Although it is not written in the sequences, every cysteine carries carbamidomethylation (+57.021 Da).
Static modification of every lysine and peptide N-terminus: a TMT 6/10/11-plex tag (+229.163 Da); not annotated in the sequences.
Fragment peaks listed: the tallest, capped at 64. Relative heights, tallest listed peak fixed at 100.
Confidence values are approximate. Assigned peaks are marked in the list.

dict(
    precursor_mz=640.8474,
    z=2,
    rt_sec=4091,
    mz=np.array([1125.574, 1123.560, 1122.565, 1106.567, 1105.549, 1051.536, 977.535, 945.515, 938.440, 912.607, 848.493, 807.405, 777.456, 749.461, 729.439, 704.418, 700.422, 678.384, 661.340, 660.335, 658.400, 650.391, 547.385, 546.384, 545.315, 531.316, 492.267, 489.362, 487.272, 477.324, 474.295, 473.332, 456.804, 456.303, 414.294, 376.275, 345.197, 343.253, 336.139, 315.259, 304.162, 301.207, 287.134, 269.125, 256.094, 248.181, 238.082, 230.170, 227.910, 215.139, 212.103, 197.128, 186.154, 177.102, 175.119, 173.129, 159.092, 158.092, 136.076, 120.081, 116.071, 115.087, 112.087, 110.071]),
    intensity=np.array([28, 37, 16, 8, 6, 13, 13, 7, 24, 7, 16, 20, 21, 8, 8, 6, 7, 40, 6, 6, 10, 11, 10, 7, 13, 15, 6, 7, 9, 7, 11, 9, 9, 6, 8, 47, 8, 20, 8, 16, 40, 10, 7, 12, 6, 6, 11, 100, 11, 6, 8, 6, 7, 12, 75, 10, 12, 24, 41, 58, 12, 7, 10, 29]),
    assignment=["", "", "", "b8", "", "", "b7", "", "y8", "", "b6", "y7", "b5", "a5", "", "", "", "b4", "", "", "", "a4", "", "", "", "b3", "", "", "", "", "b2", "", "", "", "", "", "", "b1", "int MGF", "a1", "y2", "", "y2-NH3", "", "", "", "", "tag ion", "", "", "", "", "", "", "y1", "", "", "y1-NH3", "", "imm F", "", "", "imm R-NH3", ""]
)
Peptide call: LMGFVAEER, confident
Molecular formula: C54[13C]4H94N13[15N]O16S
Theoretical neutral mass: 1279.6797 Da
Explained intensity: 52%
Cleavages seen: 8 of 8
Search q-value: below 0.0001
Taxon: Homo sapiens
Observed mass: 1279.680 Da

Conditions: The sample comes from Homo sapiens. Sample conditions: strain: HEK293; material: cell lysate; treatment: anti-myc co-immunoprecipitation (PMP22 bait); extract: anti-myc immunoprecipitate; method: TMT 6-plex, MudPIT LC-MS/MS. Enzymatic digestion was performed using trypsin. Tandem mass spectra were obtained by HCD.